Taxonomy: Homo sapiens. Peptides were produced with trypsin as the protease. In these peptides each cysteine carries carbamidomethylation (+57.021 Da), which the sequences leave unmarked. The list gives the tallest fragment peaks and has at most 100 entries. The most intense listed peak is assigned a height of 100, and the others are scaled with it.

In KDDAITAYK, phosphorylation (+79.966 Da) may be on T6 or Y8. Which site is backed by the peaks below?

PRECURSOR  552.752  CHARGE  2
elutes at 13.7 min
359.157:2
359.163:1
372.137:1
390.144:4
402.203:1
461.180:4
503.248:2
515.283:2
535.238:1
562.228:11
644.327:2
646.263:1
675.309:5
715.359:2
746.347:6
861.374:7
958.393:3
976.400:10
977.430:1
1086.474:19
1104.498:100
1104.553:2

The modification is located at Y8, i.e. KDDAITAY(+79.97)K. There is a fit between y2+ at 390.144, y3+ at 461.180 and b7+ at 715.359 and Y8, and none between y2+ at 390.144, y3+ at 461.180 and b7+ at 715.359 and T6.

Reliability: almost certain, 99%
Identified fragments:
359.16  b3+
390.14  y2+
461.18  y3+
562.23  y4+
644.33  b6+
675.31  y5+
715.36  b7+
746.35  y6+
861.37  y7+
958.39  b8+
976.40  y8+
1104.50  precursor+